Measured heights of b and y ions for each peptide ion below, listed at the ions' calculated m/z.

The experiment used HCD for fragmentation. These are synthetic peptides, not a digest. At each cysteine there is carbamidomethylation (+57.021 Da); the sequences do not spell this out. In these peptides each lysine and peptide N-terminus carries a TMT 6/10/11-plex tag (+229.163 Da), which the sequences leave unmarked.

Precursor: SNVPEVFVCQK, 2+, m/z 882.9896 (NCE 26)
317.202 / 10% b1
376.276 / 20% y1
431.245 / 30% b2
504.334 / 10% y2
530.314 / 100% b3
664.365 / 30% y3
756.409 / 10% b5
763.433 / 10% y4
855.477 / 20% b6
910.502 / 20% y5
1002.546 / 10% b7
1009.570 / 10% y6
1101.614 / 10% b8
1235.666 / 100% y8

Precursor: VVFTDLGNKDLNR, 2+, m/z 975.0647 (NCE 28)
175.119 / 13% y1
329.239 / 52% b1
402.246 / 78% y3
428.307 / 43% b2
517.273 / 9% y4
575.375 / 22% b3
579.843 / 57% y8^2
637.357 / 4% y9^2
676.423 / 13% b4
761.415 / 9% y11^2
774.445 / 4% b10^2
791.450 / 100% b5
810.949 / 9% y12^2
888.009 / 9% b12^2
961.556 / 4% b7
988.574 / 4% y6
1045.595 / 13% y7
1158.679 / 61% y8
1273.706 / 9% y9
1374.754 / 9% y10
1521.822 / 9% y11
1547.883 / 13% b10
1620.891 / 9% y12

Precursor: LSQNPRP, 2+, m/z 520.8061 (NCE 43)
116.071 / 43% y1
272.172 / 36% y2
343.254 / 51% b1
369.224 / 56% y3
430.286 / 79% b2
463.274 / 35% b6^2
483.267 / 10% y4
558.345 / 92% b3
611.326 / 11% y5
672.388 / 100% b4
698.358 / 43% y6

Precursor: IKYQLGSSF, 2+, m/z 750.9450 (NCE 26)
166.086 / 3% y1
253.118 / 4% y2
343.254 / 6% b1
496.321 / 28% b4^2
510.256 / 4% y5
552.863 / 48% b5^2
581.373 / 33% b6^2
624.889 / 62% b7^2
638.314 / 2% y6
668.405 / 100% b8^2
700.512 / 6% b2
801.378 / 2% y7
863.576 / 6% b3
991.634 / 11% b4
1104.718 / 6% b5
1158.636 / 12% y8
1161.740 / 4% b6
1248.772 / 3% b7

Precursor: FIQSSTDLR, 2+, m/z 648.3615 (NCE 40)
175.119 / 70% y1
288.203 / 100% y2
377.239 / 21% b1
403.230 / 2% y3
490.323 / 13% b2
618.381 / 10% b3
678.342 / 2% y6
705.413 / 4% b4
792.445 / 4% b5
806.400 / 3% y7
893.493 / 3% b6
919.484 / 4% y8
1008.520 / 18% b7
1121.604 / 4% b8

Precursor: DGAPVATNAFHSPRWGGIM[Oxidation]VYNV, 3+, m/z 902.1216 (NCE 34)
118.086 / 4% y1
232.129 / 33% y2
345.197 / 33% b1
395.193 / 9% y3
402.219 / 17% b2
473.256 / 100% b3
570.308 / 10% b4
655.838 / 49% b11^2
669.377 / 88% b5
699.354 / 42% b12^2
740.414 / 67% b6
825.931 / 10% b14^2
841.462 / 22% b7
955.505 / 24% b8
975.992 / 21% b17^2
1026.542 / 49% b9
1032.534 / 40% b18^2
1106.052 / 32% b19^2
1155.586 / 8% b20^2
1173.610 / 40% b10
1307.656 / 10% y11
1394.688 / 9% y12

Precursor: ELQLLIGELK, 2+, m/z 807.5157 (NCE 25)
359.213 / 33% b1
376.276 / 34% y1
472.297 / 25% b2
489.360 / 34% y2
600.355 / 38% b3
618.402 / 11% y3
628.413 / 4% y9^2
675.424 / 100% y4
713.440 / 48% b4
788.508 / 55% y5
826.524 / 60% b5
901.592 / 37% y6
939.608 / 73% b6
996.629 / 12% b7
1014.676 / 24% y7
1125.672 / 33% b8
1142.735 / 19% y8
1238.756 / 18% b9
1255.819 / 24% y9

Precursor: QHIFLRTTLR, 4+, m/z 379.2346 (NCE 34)
120.081 / 15% F immonium
175.119 / 18% y1
248.147 / 16% b2^2
288.203 / 4% y2
304.690 / 4% b3^2
323.703 / 2% y5^2
358.229 / 45% b1
378.224 / 3% b4^2
380.245 / 16% y6^2
386.237 / 5% y9^3
389.251 / 4% y3
453.780 / 100% y7^2
490.298 / 7% y4
495.288 / 34% b2
510.322 / 36% y8^2
578.851 / 3% y9^2
608.372 / 1% b3

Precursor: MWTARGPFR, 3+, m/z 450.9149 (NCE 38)
175.119 / 97% y1
210.124 / 12% y3^2
238.634 / 3% y4^2
316.685 / 5% y5^2
322.187 / 15% y2
352.204 / 8% y6^2
361.211 / 67% b1
402.727 / 8% y7^2
419.240 / 26% y3
438.242 / 28% b5^2
466.752 / 48% b6^2
476.262 / 100% y4
495.767 / 27% y8^2
515.279 / 14% b7^2
547.290 / 48% b2
588.813 / 28% b8^2
648.338 / 40% b3
719.375 / 11% b4
804.448 / 2% y7
990.527 / 5% y8

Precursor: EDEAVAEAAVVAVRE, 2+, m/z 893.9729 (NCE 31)
148.060 / 4% y1
304.162 / 8% y2
359.213 / 39% b1
403.230 / 6% y3
474.240 / 100% b2
573.336 / 14% y5
603.282 / 45% b3
672.404 / 10% y6
674.319 / 44% b4
743.441 / 12% y7
773.388 / 51% b5
814.478 / 40% y8
820.446 / 61% b14^2
844.425 / 26% b6
943.521 / 16% y9
973.468 / 31% b7
1014.558 / 41% y10
1044.505 / 15% b8
1113.626 / 17% y11
1115.542 / 20% b9
1184.663 / 26% y12
1214.610 / 14% b10
1313.679 / 37% b11
1428.733 / 15% y14

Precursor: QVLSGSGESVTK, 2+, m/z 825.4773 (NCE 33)
358.229 / 100% b1
376.276 / 46% y1
457.297 / 83% b2
477.323 / 50% y2
570.381 / 65% b3
576.392 / 11% y3
657.413 / 34% b4
663.424 / 35% y4
714.435 / 11% b5
792.466 / 4% y5
801.467 / 18% b6
849.488 / 25% y6
858.488 / 9% b7
936.520 / 16% y7
987.531 / 26% b8
993.541 / 42% y8
1074.563 / 21% b9
1080.573 / 66% y9
1173.631 / 16% b10
1193.657 / 59% y10
1274.679 / 14% b11
1292.726 / 46% y11

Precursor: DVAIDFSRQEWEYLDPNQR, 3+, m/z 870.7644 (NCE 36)
175.119 / 6% y1
303.178 / 1% y2
345.197 / 10% b1
444.266 / 5% b2
514.273 / 100% y4
567.311 / 3% b8^2
628.387 / 5% b4
629.300 / 1% y5
695.862 / 6% b10^2
742.384 / 2% y6
743.414 / 18% b5
788.901 / 2% b11^2
853.423 / 12% b12^2
890.482 / 2% b6
905.448 / 4% y7
934.440 / 10% y14^2
934.954 / 14% b13^2
977.514 / 3% b7
991.497 / 5% b14^2
1034.490 / 3% y8
1048.495 / 3% y16^2
1049.010 / 63% b15^2
1084.014 / 1% y17^2
1133.548 / 3% y18^2
1154.558 / 1% b17^2
1218.587 / 1% b18^2
1220.569 / 3% y9
1477.671 / 1% y11

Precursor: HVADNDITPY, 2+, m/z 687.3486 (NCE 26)
182.081 / 2% y1
279.134 / 100% y2
367.229 / 2% b1
380.182 / 14% y3
383.706 / 1% b5^2
441.219 / 33% b6^2
466.298 / 4% b2
497.761 / 7% b7^2
537.335 / 3% b3
548.285 / 15% b8^2
596.812 / 4% b9^2
652.362 / 6% b4
766.405 / 2% b5
881.431 / 23% b6
994.516 / 23% b7
1095.563 / 57% b8

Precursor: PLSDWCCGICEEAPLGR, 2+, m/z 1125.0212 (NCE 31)
175.119 / 6% y1
232.140 / 4% y2
440.307 / 17% b2
442.277 / 20% y4
513.314 / 37% y5
527.339 / 11% b3
642.357 / 100% y6
828.445 / 10% b5
931.430 / 15% y8
988.476 / 13% b6
1101.536 / 18% y10
1148.507 / 13% b7
1205.528 / 12% b8
1261.566 / 14% y11
1318.612 / 24% b9
1421.597 / 23% y12
1607.685 / 92% b11
1722.703 / 16% y14
1736.728 / 20% b12
1807.765 / 18% b13
1809.735 / 20% y15